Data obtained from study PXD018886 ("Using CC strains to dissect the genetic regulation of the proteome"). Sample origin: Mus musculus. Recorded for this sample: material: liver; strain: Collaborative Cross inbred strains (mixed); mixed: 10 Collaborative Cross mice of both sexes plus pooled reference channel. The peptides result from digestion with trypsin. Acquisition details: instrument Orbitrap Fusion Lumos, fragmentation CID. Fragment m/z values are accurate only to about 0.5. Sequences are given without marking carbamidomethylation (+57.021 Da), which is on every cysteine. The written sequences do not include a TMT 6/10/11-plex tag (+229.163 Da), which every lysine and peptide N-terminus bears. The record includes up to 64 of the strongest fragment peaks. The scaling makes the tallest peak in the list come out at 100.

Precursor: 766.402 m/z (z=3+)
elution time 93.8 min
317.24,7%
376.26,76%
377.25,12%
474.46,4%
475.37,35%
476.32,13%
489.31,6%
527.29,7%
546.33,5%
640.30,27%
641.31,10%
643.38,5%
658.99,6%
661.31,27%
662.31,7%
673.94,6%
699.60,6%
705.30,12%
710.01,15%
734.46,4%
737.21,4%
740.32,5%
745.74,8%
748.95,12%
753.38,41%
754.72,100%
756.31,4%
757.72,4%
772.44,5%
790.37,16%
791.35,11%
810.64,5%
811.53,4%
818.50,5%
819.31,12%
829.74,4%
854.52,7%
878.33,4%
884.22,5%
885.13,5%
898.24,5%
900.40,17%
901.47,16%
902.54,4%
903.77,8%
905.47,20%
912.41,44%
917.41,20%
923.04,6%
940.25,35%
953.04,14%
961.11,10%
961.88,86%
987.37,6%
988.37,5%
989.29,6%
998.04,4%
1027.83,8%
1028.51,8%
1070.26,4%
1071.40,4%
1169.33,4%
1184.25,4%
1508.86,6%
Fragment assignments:
317.24,b(1)
376.26,y(1)
377.25,y(1) M+1
475.37,y(2)
476.32,y(2) M+1
527.29,b(3)
546.33,y(3)
640.30,b(4)
641.31,b(4) M+1
643.38,y(4)-H2O
661.31,y(4)
662.31,y(4) M+1
745.74,b(11)-H2O++ or b(11)-NH3++
753.38,b(5)
754.72,b(11)++
772.44,y(5)-H2O
790.37,y(5)
819.31,b(12)++
900.40,b(6)
912.41,b(14)++
961.88,b(15)++
Possible peptides:
  SPLIIFSDCNMEN[Deamidated]AVK: highly likely
  SPLIIFSDCN[Deamidated]MENAVK: less likely
These differ only in where the modification sits.
Modifications: deamidation on N13
Monoisotopic mass: 2296.1849 Da
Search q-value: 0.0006
Taxon: Mus musculus
Observed mass: 2296.184 Da